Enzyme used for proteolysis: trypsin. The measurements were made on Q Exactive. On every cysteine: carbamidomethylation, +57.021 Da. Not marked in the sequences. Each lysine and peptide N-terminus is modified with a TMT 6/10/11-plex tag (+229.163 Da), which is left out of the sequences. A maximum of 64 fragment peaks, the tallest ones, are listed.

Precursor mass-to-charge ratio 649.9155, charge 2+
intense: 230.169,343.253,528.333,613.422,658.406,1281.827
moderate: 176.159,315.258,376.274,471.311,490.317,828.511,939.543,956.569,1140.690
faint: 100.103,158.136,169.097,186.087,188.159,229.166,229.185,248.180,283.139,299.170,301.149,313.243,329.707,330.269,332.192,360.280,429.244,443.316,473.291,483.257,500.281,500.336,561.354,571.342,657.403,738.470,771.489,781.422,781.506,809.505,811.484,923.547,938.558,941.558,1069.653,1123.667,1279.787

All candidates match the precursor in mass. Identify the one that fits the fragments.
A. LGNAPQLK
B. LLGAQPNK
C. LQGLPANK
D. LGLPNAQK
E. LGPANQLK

Option: C; peptide: LQGLPANK.

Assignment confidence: 99%
Annotated peaks: 169.10 -> int PA; 186.09 -> int QG; 230.17 -> intact tag; 283.14 -> int PAN; 299.17 -> int QGL; 315.26 -> a1; 329.71 -> y4^2+; 343.25 -> b1; 376.27 -> y1; 443.32 -> a2; 471.31 -> b2; 473.29 -> y2-NH3; 490.32 -> y2; 500.34 -> a3; 528.33 -> b3; 561.35 -> y3; 658.41 -> y4; 738.47 -> b5; 771.49 -> y5; 781.51 -> a6; 809.51 -> b6; 811.48 -> y6-NH3; 828.51 -> y6; 923.55 -> b7; 939.54 -> y7-NH3; 956.57 -> y7